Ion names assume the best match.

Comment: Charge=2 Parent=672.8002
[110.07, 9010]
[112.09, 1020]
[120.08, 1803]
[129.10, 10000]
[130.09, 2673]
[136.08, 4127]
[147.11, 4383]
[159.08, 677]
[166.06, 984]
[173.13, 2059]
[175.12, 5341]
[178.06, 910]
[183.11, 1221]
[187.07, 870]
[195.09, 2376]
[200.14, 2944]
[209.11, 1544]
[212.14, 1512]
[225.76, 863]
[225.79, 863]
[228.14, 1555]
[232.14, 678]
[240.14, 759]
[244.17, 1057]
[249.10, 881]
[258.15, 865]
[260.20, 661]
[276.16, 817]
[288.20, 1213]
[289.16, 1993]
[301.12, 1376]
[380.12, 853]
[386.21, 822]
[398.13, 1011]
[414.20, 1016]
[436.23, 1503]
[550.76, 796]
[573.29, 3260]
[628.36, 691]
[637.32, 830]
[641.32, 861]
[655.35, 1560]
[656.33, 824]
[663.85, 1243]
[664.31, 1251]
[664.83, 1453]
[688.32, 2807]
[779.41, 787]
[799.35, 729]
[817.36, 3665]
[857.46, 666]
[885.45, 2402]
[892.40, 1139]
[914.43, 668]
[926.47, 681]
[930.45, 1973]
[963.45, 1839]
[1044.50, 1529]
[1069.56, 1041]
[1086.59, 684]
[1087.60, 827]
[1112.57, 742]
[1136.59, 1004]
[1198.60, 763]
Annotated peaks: 175.12 y1; 232.14 y2; 289.16 y3; 436.23 y4; 573.29 y5; 688.32 y6; 817.36 y7; 930.45 y8; 1044.50 y9; 301.12 b4; 799.35 y7-H2O; 398.13 b5-NH3; 414.20 int. GENL; 110.07 immonium H; 112.09 immonium R-NH3; 120.08 immonium F
Interpretation: GGGENLEDHFGGR (confidence 99%)
Modifications: none
Error: +0.3 ppm
Explained intensity: 36%
Bond coverage: 9 of 12
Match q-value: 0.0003
Observed mass: 1343.586 Da

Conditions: The biological material was derived from Triticum aestivum. Sample details: material: protoplasts; genotype: transient expression of TaSGT1-GFP; treatment: bait TaSGT1-GFP; time: 16 h after transfection; extract: immunoprecipitation eluate. Proteins were subjected to digestion with trypsin. These are HCD spectra.